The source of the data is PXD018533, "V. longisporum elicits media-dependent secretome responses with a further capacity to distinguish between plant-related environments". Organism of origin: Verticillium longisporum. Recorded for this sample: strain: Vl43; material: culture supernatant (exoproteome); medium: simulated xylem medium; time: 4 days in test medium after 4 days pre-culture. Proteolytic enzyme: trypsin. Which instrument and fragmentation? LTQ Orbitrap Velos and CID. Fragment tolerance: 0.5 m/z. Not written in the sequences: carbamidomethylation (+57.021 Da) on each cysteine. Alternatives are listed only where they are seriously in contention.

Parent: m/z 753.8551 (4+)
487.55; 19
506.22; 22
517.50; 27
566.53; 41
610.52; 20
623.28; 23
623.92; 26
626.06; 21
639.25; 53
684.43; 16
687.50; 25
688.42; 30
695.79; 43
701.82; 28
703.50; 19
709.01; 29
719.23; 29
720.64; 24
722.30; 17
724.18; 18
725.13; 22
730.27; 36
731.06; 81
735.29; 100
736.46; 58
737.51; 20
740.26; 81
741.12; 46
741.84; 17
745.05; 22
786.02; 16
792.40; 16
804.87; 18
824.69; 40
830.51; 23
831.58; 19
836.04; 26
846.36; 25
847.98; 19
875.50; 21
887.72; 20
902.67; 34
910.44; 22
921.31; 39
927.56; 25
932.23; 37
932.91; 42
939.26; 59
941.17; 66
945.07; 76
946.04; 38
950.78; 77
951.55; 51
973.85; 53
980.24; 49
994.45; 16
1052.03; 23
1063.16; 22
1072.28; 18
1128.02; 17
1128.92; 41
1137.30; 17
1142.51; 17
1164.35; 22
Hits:
1. FSVTAPSGANTVLCANTPSNLGLTCTSGASG (confidence 60%)
Neutral mass: 3011.391 Da
Ion assignments:
487.55; 19 = ?
506.22; 22 = b5
517.50; 27 = ?
566.53; 41 = ?
610.52; 20 = ?
623.28; 23 = ?
623.92; 26 = ?
626.06; 21 = ?
639.25; 53 = y7
684.43; 16 = ?
687.50; 25 = ?
688.42; 30 = ?
695.79; 43 = ?
701.82; 28 = ?
703.50; 19 = ?
709.01; 29 = ?
719.23; 29 = ?
720.64; 24 = ?
722.30; 17 = y8-18
724.18; 18 = ?
725.13; 22 = ?
730.27; 36 = ?
731.06; 81 = ?
735.29; 100 = ?
736.46; 58 = ?
737.51; 20 = ?
740.26; 81 = y8
741.12; 46 = y8 M+1
741.84; 17 = ?
745.05; 22 = ?
786.02; 16 = ?
792.40; 16 = ?
804.87; 18 = ?
824.69; 40 = ?
830.51; 23 = ?
831.58; 19 = ?
836.04; 26 = ?
846.36; 25 = b17^2
847.98; 19 = ?
875.50; 21 = ?
887.72; 20 = ?
902.67; 34 = ?
910.44; 22 = y10
921.31; 39 = ?
927.56; 25 = ?
932.23; 37 = ?
932.91; 42 = ?
939.26; 59 = ?
941.17; 66 = ?
945.07; 76 = ?
946.04; 38 = ?
950.78; 77 = ?
951.55; 51 = ?
973.85; 53 = ?
980.24; 49 = ?
994.45; 16 = ?
1052.03; 23 = b21^2
1063.16; 22 = ?
1072.28; 18 = ?
1128.02; 17 = ?
1128.92; 41 = ?
1137.30; 17 = b23^2 or y12
1142.51; 17 = ?
1164.35; 22 = ?